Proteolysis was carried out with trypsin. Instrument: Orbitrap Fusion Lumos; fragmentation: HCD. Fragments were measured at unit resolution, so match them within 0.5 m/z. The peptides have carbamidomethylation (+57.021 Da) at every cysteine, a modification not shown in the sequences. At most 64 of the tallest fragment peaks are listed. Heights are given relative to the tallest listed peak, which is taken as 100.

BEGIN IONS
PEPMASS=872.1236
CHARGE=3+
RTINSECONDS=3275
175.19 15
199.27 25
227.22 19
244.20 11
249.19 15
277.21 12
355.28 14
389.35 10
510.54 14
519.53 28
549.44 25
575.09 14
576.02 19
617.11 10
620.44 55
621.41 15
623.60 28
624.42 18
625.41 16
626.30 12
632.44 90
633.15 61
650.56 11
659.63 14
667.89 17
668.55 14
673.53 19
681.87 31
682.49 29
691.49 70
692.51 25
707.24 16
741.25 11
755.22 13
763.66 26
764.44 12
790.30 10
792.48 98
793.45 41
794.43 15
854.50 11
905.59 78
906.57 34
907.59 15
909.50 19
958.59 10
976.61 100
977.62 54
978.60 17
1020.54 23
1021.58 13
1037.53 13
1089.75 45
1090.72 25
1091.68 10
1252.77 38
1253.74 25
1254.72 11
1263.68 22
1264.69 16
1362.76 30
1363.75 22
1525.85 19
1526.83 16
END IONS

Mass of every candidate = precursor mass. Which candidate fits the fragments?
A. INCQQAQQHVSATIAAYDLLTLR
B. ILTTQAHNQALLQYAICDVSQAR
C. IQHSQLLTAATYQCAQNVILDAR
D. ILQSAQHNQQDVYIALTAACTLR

D, which is ILQSAQHNQQDVYIALTAACTLR. Matched b and y ion counts: 5 for A, 3 for B, 3 for C and 21 for D.

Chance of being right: 99%
Identified fragments:
y1 175.19
y3 389.35
y4 549.44
y5 620.44
y6 691.49
y7 792.48
y8 905.59
y9 976.61
y10 1089.75
y11 1252.77
b2 227.22
b3 355.28
b9 1020.54
b10++ 575.09
b11 1263.68
b11++ 632.44
b12 1362.76
b12++ 681.87
b13 1525.85
b13++ 763.66
y9-H2O 958.59
a2 199.27
y5 isotope 621.41
y6 isotope 692.51
y7 isotope 793.45
y8 isotope 906.57
y9 isotope 977.62
b9 isotope 1021.58
y10 isotope 1090.72
y11 isotope 1253.74
b11 isotope 1264.69
b12 isotope 1363.75
b13 isotope 1526.83